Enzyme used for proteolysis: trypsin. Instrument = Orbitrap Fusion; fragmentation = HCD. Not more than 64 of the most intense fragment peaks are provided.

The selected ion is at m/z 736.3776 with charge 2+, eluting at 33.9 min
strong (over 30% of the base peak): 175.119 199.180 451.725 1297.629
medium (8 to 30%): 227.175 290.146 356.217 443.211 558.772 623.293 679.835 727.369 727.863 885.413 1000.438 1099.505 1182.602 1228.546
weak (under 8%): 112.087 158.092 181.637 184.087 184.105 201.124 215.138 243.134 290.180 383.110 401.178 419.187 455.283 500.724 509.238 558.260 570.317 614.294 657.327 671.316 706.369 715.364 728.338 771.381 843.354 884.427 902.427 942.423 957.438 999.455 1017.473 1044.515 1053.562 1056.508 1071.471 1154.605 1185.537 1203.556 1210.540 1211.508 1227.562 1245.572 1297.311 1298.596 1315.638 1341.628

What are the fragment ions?
- 112.087: imm(R-NH3)
- 158.092: y1-NH3
- 175.119: y1
- 199.180: a2
- 215.138: int(IE-CO)
- 227.175: b2
- 243.134: int(IE)
- 290.146: y2
- 356.217: b3
- 401.178: y3-H2O
- 419.187: y3
- 443.211: y7-NH3^2+
- 451.725: y7^2+
- 455.283: b4
- 500.724: y8-NH3^2+
- 509.238: y8^2+
- 558.260: y4-NH3
- 558.772: y9^2+
- 570.317: b5
- 614.294: y10-H2O^2+
- 623.293: y10^2+
- 657.327: y5-NH3
- 671.316: y11-NH3^2+
- 679.835: y11^2+
- 727.369: precursor-H2O^2+
- 727.863: precursor-NH3^2+
- 771.381: y6-NH3
- 884.427: y7-H2O
- 885.413: y7-NH3
- 999.455: y8-H2O
- 1000.438: y8-NH3
- 1017.473: y8
- 1053.562: b9
- 1099.505: y9-NH3
- 1182.602: b10
- 1227.562: y10-H2O
- 1228.546: y10-NH3
- 1245.572: y10
- 1297.629: b11
- 1341.628: y11-NH3

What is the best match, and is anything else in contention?
1) IIEVDNNVREDR | very strong

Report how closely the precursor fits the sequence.
Using the theoretical m/z of 736.3786, one obtains an error of -1.4 ppm.

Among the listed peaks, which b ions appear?
b2, b3, b4, b5, b9, b10 and b11.

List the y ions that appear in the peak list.
y1, y2, y3, y7, y8, y9, y10 and y11.